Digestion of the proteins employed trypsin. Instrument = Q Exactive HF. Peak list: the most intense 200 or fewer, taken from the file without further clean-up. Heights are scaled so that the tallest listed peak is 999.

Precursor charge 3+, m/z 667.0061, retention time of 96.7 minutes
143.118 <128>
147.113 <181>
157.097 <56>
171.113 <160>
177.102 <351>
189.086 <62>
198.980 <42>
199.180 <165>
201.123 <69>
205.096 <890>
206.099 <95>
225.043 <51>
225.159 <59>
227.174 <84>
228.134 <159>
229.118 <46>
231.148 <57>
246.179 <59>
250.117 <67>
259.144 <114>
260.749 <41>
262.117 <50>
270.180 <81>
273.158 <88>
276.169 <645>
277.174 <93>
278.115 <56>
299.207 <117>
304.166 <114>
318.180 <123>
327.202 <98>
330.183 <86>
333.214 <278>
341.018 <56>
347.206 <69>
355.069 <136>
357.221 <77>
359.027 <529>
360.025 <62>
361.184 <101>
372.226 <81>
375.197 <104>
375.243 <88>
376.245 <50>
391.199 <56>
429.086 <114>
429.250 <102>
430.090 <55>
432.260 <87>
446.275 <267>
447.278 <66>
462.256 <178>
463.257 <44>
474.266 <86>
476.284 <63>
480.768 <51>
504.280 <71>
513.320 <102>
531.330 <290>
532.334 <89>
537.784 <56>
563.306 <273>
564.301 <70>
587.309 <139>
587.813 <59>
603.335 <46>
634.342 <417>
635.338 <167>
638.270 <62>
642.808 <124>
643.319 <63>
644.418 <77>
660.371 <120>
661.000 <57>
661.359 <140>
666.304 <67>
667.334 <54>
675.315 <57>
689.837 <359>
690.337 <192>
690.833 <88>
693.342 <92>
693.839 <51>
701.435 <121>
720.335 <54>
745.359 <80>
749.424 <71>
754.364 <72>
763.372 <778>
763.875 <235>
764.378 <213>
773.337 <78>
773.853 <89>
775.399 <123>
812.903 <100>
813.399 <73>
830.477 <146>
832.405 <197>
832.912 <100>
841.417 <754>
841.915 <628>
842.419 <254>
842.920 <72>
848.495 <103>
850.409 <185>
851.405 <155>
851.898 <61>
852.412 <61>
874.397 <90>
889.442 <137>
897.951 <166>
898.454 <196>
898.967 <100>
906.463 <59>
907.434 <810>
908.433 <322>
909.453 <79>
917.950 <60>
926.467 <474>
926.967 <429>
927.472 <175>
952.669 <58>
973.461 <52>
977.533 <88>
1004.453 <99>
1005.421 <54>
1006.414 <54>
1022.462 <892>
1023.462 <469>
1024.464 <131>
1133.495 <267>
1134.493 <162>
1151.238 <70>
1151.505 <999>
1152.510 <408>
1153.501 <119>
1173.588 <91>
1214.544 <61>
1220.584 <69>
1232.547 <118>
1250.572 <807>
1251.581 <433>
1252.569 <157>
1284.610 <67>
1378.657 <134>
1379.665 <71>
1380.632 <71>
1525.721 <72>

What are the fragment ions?
147.113 y1+; 246.179 y2+; 333.214 y3+; 462.256 y4+; 563.306 y5+; 634.342 y6+; 763.372 y7+; 850.409 y8+; 907.434 y9+; 1022.462 y10+; 1151.505 y11+; 1250.572 y12+; 1378.657 y13+; 689.837 y13++; 1525.721 y14+; 812.903 y15++; 841.417 y16++; 897.951 y17++; 926.467 y18++; 205.096 b2+; 318.180 b3+; 375.197 b4+; 474.266 b5+; 749.424 b7+; 848.495 b8+; 977.533 b9+; 745.359 y7-H2O+; 832.405 y8-H2O+; 889.442 y9-H2O+; 1004.453 y10-H2O+; 1005.421 y10-NH3+; 1133.495 y11-H2O+; 1232.547 y12-H2O+; 754.364 y14-H2O++; 603.335 b6-H2O+; 830.477 b8-H2O+; 480.768 b9-NH3++; 537.784 b10-H2O++; 917.950 b18-H2O++; 177.102 a2+; 347.206 a4+; 446.275 a5+; 661.000 precursor-H2O+++; 143.118 int(GL-CO); 157.097 int(GV); 171.113 int(GL); 201.123 int(VE-CO); 228.134 int(GLG); 229.118 int(VE); 270.180 int(LGV); 276.169 int(FK); 304.166 int(GVF); 327.202 int(GLGV); 432.260 int(GVFK); 504.280 int(FKVE); 206.099 b2+ 13C; 277.174 int(FK) 13C; 447.278 a5+ 13C; 463.257 y4+ 13C; 690.337 y13++ 13C; 690.833 y13++ 13C2; 764.378 y7+ 13C; 813.399 y15++ 13C; 841.915 y16++ 13C; 842.419 y16++ 13C2; 842.920 y16++ 13C3; 851.405 y8+ 13C; 852.412 y8+ 13C2; 898.454 y17++ 13C; 908.433 y9+ 13C; 926.967 y18++ 13C; 927.472 y18++ 13C2; 1023.462 y10+ 13C; 1024.464 y10+ 13C2; 1134.493 y11-H2O+ 13C; 1152.510 y11+ 13C; 1251.581 y12+ 13C; 1379.665 y13+ 13C

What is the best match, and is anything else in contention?
FGLGVFKVEN[Deamidated]GSEATESVK (almost certain)

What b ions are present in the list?
b2, b3, b4, b5, b7, b8 and b9.